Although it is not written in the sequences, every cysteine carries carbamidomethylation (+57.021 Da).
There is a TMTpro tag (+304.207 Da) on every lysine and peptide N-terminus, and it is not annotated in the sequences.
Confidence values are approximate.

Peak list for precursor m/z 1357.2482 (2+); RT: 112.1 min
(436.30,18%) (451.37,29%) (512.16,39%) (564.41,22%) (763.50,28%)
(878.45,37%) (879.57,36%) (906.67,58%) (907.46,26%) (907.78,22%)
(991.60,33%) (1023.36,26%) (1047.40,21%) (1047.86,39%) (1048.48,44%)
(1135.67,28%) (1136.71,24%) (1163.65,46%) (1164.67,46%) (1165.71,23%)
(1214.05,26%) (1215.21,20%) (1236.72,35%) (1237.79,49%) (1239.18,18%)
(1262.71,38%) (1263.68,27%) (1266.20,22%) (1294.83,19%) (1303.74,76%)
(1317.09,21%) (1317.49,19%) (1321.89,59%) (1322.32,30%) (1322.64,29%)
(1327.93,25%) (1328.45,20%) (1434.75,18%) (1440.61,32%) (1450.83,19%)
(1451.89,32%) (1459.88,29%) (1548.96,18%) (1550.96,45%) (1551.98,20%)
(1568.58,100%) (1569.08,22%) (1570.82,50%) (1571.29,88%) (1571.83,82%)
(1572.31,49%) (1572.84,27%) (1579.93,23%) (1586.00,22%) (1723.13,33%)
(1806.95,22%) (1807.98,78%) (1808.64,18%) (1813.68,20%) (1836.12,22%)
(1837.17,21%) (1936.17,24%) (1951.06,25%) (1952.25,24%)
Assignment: MLVDDIGDVTITN(+0.98)DGATILK (more likely than not, 75%)
Ion assignments:
(436.30,18%)(b1) (451.37,29%)(y1) (512.16,39%)(?) (564.41,22%)(y2) (763.50,28%)(b4)
(878.45,37%)(b5) (879.57,36%)(?) (906.67,58%)(y6) (907.46,26%)(?) (907.78,22%)(?)
(991.60,33%)(b6) (1023.36,26%)(?) (1047.40,21%)(?) (1047.86,39%)(?) (1048.48,44%)(b7)
(1135.67,28%)(a8) (1136.71,24%)(y8) (1163.65,46%)(b8) (1164.67,46%)(?) (1165.71,23%)(?)
(1214.05,26%)(?) (1215.21,20%)(?) (1236.72,35%)(?) (1237.79,49%)(y9) (1239.18,18%)(?)
(1262.71,38%)(b9) (1263.68,27%)(b9 iso1) (1266.20,22%)(?) (1294.83,19%)(?) (1303.74,76%)(?)
(1317.09,21%)(?) (1317.49,19%)(?) (1321.89,59%)(?) (1322.32,30%)(?) (1322.64,29%)(?)
(1327.93,25%)(?) (1328.45,20%)(?) (1434.75,18%)(?) (1440.61,32%)(?) (1450.83,19%)(?)
(1451.89,32%)(y11) (1459.88,29%)(?) (1548.96,18%)(?) (1550.96,45%)(y12) (1551.98,20%)(y12 iso1)
(1568.58,100%)(?) (1569.08,22%)(?) (1570.82,50%)(?) (1571.29,88%)(?) (1571.83,82%)(?)
(1572.31,49%)(?) (1572.84,27%)(?) (1579.93,23%)(?) (1586.00,22%)(?) (1723.13,33%)(y14)
(1806.95,22%)(?) (1807.98,78%)(b14) (1808.64,18%)(?) (1813.68,20%)(?) (1836.12,22%)(y15)
(1837.17,21%)(y15 iso1) (1936.17,24%)(?) (1951.06,25%)(y16) (1952.25,24%)(y16 iso1)

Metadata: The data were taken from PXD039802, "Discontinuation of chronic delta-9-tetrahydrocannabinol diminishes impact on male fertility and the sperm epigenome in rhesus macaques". Taxonomy: Macaca mulatta. The protease here was trypsin. Acquisition was done on Orbitrap Fusion. The fragment scans are low resolution (about ±0.5 m/z).